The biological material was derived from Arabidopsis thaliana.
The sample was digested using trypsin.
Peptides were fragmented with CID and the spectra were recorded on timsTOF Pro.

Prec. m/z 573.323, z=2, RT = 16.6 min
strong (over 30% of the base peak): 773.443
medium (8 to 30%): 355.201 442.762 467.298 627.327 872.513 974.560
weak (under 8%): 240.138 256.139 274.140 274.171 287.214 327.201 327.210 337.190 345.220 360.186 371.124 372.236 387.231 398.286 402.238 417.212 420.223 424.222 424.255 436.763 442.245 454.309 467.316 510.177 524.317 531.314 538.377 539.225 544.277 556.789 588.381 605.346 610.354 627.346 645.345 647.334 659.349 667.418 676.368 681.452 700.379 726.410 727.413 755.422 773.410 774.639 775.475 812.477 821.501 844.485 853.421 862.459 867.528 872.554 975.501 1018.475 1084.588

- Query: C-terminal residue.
  Lysine, K.

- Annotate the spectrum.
  274.140 b(3) | 355.201 b(4)-H2O | 420.223 y(3) | 436.763 y(7)++ | 467.298 internal-PAK(+57.02)L | 605.346 y(4) | 627.327 internal-PAK(+57.02)LC(+57.02) | 659.349 y(5)-NH3 | 676.368 y(5) | 726.410 b(7) | 773.443 y(6) | 821.501 b(8)-H2O | 872.513 y(7)

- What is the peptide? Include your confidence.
  TATVPAK(+57.02)LC(+57.02)K [0.90]

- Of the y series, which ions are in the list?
  y3, y4, y5, y6 and y7.

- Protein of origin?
  Large ribosomal subunit protein eL20y (RPL18AB, P51418), residues 128 to 137 (not unique: other genes encoding it, 5).